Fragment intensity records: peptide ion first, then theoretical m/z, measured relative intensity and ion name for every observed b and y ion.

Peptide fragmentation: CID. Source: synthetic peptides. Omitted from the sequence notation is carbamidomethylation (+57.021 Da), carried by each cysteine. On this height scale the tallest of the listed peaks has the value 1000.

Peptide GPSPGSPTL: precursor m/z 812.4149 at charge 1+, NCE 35
681.320	60 b8
658.341	110 y7
571.309	1000 y6
483.220	130 b6
417.234	40 y4
396.188	20 b5
339.166	10 b4
330.202	90 y3

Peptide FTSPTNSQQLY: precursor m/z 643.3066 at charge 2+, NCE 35
1138.537	65 y10
1104.532	709 b10
991.448	1000 b9
950.458	258 y8
863.389	290 b8
853.405	65 y7
752.357	194 y6
735.331	129 b7
648.299	65 b6
551.282	452 y4
534.256	419 b5
433.208	97 b4
423.224	290 y3
336.155	129 b3
295.165	548 y2
249.123	65 b2
182.081	129 y1

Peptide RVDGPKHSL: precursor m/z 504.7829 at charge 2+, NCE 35
790.432	56 b7
653.373	1000 b6
638.362	333 y6
439.236	704 b8^2+
428.225	37 b4
426.732	130 y8^2+
395.720	222 b7^2+
371.204	629 b3
356.193	593 y3
242.648	37 y4^2+
219.134	56 y2

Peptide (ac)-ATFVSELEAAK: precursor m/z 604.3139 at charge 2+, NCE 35
1061.515	270 b10
993.525	70 y9
990.478	110 b9
919.441	170 b8
846.457	330 y8
790.398	370 b7
747.388	1000 y7
677.314	110 b6
660.356	240 y6
548.271	460 b5
531.314	180 y5
497.266	110 y9^2+
461.239	540 b4
418.230	490 y4
362.171	360 b3
289.187	140 y3
218.150	40 y2
215.103	30 b2

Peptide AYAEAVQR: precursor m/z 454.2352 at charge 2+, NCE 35
733.352	60 b7
673.363	1000 y6
605.293	90 b6
602.326	310 y5
506.225	90 b5
473.283	250 y4
435.187	120 b4
418.717	70 y7^2+
402.246	190 y3
337.185	80 y6^2+
306.145	160 b3
303.178	120 y2
235.108	410 b2
175.119	60 y1

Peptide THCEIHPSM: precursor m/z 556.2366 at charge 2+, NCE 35
875.383	10 b7
873.359	990 y7
778.330	1000 b6
713.329	120 y6
641.271	220 b5
584.286	110 y5
528.187	210 b4
505.713	350 y8^2+
481.711	340 b8^2+
471.202	120 y4
438.195	60 b7^2+
437.183	40 y7^2+
399.145	90 b3
389.669	100 b6^2+
334.143	810 y3
239.114	530 b2
237.090	90 y2